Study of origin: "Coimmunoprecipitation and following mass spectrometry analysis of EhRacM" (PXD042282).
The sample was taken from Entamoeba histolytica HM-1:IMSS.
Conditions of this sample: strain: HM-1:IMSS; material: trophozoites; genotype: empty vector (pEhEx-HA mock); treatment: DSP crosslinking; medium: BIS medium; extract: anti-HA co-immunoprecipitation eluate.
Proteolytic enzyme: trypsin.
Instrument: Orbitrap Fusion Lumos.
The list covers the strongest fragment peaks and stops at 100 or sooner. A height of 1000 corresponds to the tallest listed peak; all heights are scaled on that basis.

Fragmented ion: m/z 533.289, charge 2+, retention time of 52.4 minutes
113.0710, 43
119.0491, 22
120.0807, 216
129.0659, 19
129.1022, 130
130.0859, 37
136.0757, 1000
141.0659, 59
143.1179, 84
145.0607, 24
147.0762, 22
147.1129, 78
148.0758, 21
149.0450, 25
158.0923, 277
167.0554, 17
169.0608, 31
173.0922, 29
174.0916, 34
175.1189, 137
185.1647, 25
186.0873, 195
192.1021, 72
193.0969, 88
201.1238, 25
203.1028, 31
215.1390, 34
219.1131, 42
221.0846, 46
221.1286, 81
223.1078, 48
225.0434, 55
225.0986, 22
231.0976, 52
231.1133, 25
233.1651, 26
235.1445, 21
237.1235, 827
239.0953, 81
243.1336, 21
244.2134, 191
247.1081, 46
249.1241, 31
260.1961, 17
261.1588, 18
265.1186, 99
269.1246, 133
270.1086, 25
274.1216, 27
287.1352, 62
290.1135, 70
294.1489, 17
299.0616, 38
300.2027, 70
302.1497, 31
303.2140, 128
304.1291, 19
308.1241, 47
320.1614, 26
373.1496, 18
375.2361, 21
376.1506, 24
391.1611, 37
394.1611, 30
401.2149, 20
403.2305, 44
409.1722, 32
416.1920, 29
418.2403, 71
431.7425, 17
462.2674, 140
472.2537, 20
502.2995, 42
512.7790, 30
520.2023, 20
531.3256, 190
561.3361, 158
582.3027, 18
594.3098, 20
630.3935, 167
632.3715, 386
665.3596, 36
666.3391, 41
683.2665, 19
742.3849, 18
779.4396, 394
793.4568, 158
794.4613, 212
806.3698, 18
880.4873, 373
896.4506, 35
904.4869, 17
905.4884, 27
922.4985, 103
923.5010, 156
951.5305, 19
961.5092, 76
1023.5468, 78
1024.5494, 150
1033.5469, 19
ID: NATFAVSSLR
Estimated probability: 99%
Modifications: none; Monoisotopic mass: 1064.5615 Da; Bonds covered: 8 of 9; Species: Entamoeba histolytica; Measured neutral mass: 1064.563 Da
Ion assignments: {"120.0807": "imm(F)", "158.0923": "a2", "169.0608": "b2-NH3", "175.1189": "y1", "186.0873": "b2", "269.1246": "b3-H2O", "270.1086": "b3-NH3", "287.1352": "b3", "302.1497": "internal ATF-H2O", "320.1614": "internal ATF", "375.2361": "y3", "416.1920": "b4-H2O", "431.7425": "y8-H2O²⁺", "462.2674": "y4", "561.3361": "y5", "632.3715": "y6", "779.4396": "y7", "880.4873": "y8", "951.5305": "y9"}
Further peaks fit a co-eluting peptide: TYGSYTEYVIDRK (3+), giving y1 147.1129, b2 265.1186, y2 303.2140, b4 409.1722, y3 418.2403, y4 531.3256, y5 630.3935, y6 793.4568, y7 922.4985, y8 1023.5468